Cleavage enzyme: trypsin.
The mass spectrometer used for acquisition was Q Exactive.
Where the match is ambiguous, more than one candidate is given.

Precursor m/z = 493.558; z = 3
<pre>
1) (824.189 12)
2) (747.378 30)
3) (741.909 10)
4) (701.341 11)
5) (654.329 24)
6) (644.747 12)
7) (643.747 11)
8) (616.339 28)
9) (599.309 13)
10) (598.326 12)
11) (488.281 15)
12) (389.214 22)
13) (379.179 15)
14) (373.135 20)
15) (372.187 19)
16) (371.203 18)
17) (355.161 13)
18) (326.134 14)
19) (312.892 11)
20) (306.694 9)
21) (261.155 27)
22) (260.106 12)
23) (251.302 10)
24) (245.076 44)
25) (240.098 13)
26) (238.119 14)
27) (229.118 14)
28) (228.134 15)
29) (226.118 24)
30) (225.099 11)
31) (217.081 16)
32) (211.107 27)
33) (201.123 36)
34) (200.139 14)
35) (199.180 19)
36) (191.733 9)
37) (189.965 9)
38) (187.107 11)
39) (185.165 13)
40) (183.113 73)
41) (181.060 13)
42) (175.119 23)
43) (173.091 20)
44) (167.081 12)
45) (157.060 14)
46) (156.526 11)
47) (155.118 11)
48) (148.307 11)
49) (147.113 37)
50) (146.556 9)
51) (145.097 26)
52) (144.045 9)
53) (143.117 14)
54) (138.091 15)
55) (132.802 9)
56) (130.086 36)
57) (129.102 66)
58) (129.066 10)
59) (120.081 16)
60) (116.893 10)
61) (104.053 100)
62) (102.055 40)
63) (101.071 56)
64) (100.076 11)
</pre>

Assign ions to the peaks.
147.113: y1
261.155: y2
389.214: y3
488.281: y4
616.339: y5
747.378: y6
379.179: y9+++
229.118: b2
129.102: y1-H2O
130.086: y1-NH3
371.203: y3-H2O
372.187: y3-NH3
599.309: y5-NH3
211.107: b2-H2O
326.134: b3-H2O
102.055: a1
201.123: a2
373.135: int DEQ
101.071: Q immonium
104.053: M immonium

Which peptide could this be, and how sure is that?
#1 EVDEQMMQVQNK, probability 0.99